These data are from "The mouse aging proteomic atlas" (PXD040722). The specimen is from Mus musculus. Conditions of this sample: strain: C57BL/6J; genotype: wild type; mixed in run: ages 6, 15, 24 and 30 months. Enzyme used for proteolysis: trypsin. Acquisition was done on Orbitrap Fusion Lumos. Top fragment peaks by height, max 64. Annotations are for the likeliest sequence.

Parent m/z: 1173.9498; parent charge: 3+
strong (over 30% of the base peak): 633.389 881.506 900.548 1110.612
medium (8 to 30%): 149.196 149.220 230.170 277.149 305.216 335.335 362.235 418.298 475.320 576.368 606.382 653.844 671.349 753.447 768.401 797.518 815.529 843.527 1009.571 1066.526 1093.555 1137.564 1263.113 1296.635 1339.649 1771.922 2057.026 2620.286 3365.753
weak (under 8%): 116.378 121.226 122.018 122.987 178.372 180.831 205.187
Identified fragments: 671.349 [y7]; 768.401 [y8 +P]; 1066.526 [y12]; 1137.564 [y13 +A]; 2620.286 [y26]; 362.235 [b1 +[TMTpro]-G]; 475.320 [b2 +L]; 576.368 [b3 +T]; 633.389 [b4 +G]; 843.527 [b6 +PI]; 900.548 [b7 +G]; 815.529 [a6]; 305.216 [cleaved tag]
Putative IDs:
1. [TMTpro]-GLTGPIGP[Oxidation]P[Oxidation]GPAGAP[Oxidation]GDK[TMTpro]GEAGPSGPP[Oxidation]GPTGAR - 0.15
2. [TMTpro]-GLTGPIGPP[Oxidation]GP[Oxidation]AGAP[Oxidation]GDK[TMTpro]GEAGPSGPP[Oxidation]GPTGAR - 0.15
3. something unlisted - 0.70
Too few site-determining ions to place the modification firmly.
Precursor neutral mass: 3518.828 Da